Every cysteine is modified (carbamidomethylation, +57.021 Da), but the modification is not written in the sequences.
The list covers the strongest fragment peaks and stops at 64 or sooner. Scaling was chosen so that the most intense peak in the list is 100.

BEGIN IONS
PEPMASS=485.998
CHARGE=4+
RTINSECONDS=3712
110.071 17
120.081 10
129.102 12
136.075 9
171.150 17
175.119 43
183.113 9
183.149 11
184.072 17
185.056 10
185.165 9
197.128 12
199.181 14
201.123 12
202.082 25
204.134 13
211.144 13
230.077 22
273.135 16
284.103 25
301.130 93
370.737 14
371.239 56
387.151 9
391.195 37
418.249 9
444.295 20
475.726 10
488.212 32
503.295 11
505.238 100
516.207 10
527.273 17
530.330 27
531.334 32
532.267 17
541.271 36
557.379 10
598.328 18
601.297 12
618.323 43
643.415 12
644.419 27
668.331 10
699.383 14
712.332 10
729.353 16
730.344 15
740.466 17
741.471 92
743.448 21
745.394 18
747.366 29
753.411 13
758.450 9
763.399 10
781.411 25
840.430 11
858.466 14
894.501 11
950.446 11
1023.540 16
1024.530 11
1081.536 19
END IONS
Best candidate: YHPKEEPSLIEINSER
Match probability: 90%
Mods: none | Molecular formula: C85H133N23O29 | Monoisotopic mass: 1939.9640 Da | Matched intensity: 47% | Cleavages seen: 7 of 15 | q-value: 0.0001 | Protein match: Small ribosomal subunit protein bS16 (rpsP, P9WH53) | Taxon: Mycobacterium tuberculosis | Order not fixed by the main ion series: Y1-H2, P3-L9, S14-E15
Peaks accounted for:
| m/z | ion |
|---|---|
| 175.119 | y1 |
| 391.195 | y3 |
| 505.238 | y4 |
| 618.323 | y5 |
| 747.366 | y6 |
| 301.130 | b2 |
| 1081.536 | b9 |
| 541.271 | b9(2+) |
| 488.212 | y4-17 |
| 601.297 | y5-17 |
| 729.353 | y6-18 |
| 730.344 | y6-17 |
| 763.399 | y13-18(2+) |
| 950.446 | b8-18 |
| 475.726 | b8-18(2+) |
| 532.267 | b9-18(2+) |
| 273.135 | a2 |
| 183.113 | internal SL-18 |
| 184.072 | internal NS-18 |
| 201.123 | internal SL |
| 202.082 | internal NS |
| 668.331 | internal PKEEPS |
| 110.071 | immonium H |
| 136.075 | immonium Y |

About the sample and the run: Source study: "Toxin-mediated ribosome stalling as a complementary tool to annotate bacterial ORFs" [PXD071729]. Sample from Mycobacterium tuberculosis H37Rv. Cleaved with trypsin. The instrument in this experiment was Orbitrap Eclipse.